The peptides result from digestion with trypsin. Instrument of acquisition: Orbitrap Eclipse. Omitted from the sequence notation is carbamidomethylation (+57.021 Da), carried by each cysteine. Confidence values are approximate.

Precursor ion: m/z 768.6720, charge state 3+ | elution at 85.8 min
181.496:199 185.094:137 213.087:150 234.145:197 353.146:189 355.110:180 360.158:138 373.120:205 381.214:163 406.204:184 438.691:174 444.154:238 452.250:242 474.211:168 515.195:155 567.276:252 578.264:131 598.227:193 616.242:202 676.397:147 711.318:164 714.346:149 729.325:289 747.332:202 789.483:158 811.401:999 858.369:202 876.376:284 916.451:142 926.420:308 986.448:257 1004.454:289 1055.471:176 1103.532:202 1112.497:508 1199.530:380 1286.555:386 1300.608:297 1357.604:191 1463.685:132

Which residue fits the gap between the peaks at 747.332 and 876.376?
For a gap of 129.044, the match is glutamate (E), with residue mass 129.043.

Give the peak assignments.
234.145 is y2 +SK, 381.214 is y3 +F, 452.250 is y4 +A, 567.276 is y5 +D, 714.346 is y6 +F, 811.401 is y7 +P, 406.204 is y7^2, 926.420 is y8 +D, 1055.471 is y9 +E, 1112.497 is y10 +G, 1199.530 is y11 +S, 1286.555 is y12 +S, 1357.604 is y13 +A, 747.332 is b7, 876.376 is b8 +E, 213.087 is b2-H2O, 373.120 is b3-H2O, 444.154 is b4-H2O, 515.195 is b5-H2O, 616.242 is b6-H2O, 729.325 is b7-H2O, 858.369 is b8-H2O, 360.158 is int(DPF), 578.264 is int(PFDAF)

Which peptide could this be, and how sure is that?
ETCAATLEAASSGEDPFDAFSK
How sure: confident
Alternatives: none close

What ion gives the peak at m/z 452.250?
The peak at m/z 452.250 is assigned to y4, which represents the last 4 residues (AFSK), charge 1+.